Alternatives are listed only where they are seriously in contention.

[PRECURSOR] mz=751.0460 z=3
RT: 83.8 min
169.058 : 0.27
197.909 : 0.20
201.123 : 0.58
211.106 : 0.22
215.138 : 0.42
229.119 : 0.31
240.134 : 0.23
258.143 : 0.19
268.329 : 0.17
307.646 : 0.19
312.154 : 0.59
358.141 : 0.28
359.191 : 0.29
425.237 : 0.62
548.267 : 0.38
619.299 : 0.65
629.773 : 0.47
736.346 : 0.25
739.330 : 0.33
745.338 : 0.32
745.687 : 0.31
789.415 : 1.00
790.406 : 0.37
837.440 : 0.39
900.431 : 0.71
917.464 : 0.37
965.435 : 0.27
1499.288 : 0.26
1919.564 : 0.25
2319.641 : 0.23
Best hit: EVTILYGSQTGNAQGLAENTGK, weak
Precursor neutral mass: 2250.116 Da
Fragment annotation: 201.123: a2, 211.106: b2-H2O, 215.138: internal-TI, 229.119: b2, 312.154: b3-H2O, 425.237: b4-H2O, 548.267: y5, 619.299: y6, 789.415: y8, 900.431: y9-NH3, 917.464: y9

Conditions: The sample derives from Bacillus atrophaeus ATCC 9372. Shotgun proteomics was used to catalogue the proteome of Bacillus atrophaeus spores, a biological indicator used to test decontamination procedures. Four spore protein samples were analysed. Spore proteins briefly migrated on SDS-PAGE, excised as a single band, trypsin digested, and analysed by LC-MS/MS on a Q Exactive HF. Sample details: strain: ATCC 9372; material: spores; extract: SDS-PAGE single band, trypsin digest. Digested with trypsin. The spectra were recorded on Q Exactive HF.